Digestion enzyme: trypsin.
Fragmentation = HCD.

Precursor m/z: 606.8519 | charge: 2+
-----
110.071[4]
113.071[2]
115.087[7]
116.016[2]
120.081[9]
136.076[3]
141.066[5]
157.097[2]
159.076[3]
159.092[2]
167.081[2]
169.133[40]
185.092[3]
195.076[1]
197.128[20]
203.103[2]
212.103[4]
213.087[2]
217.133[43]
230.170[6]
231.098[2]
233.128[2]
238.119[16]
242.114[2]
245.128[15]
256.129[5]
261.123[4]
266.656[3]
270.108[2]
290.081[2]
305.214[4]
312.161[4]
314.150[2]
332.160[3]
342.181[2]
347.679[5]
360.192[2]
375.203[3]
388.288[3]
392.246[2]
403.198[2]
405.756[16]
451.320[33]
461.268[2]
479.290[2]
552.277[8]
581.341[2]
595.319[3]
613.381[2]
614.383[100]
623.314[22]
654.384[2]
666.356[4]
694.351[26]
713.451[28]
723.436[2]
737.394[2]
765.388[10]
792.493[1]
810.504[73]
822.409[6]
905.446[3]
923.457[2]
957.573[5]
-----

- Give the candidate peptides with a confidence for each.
  ASPFPVYK(tmtpro) - 0.99

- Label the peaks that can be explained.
  614.383 is y2, 810.504 is y4, 217.133 is internal-PF-CO, 169.133 is internal-PV-CO, 451.320 is y1, 713.451 is y3, 197.128 is internal-PV, 238.119 is b3-H2O, 405.756 is y4++, 245.128 is internal-PF, 120.081 is F immonium, 957.573 is y5, 256.129 is b3, 141.066 is b2-H2O, 305.214 is tag ion, 185.092 is internal-SP, 375.203 is a4, 159.076 is b2, 332.160 is internal-SPF, 136.076 is Y immonium, 360.192 is internal-PVY, 342.181 is internal-PFP, 157.097 is internal-SP-CO, 479.290 is y5++, 167.081 is internal-SP-H2O, 403.198 is b4, 314.150 is internal-SPF-H2O, 792.493 is y4-H2O

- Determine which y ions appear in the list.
  y1, y2, y3, y4 and y5.

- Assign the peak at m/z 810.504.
  m/z 810.504 is labelled y4, which refers to the last 4 residues (PVYK), charge 1+.

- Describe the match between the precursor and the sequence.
  The theoretical m/z is 606.8510, which gives an error of +1.4 ppm.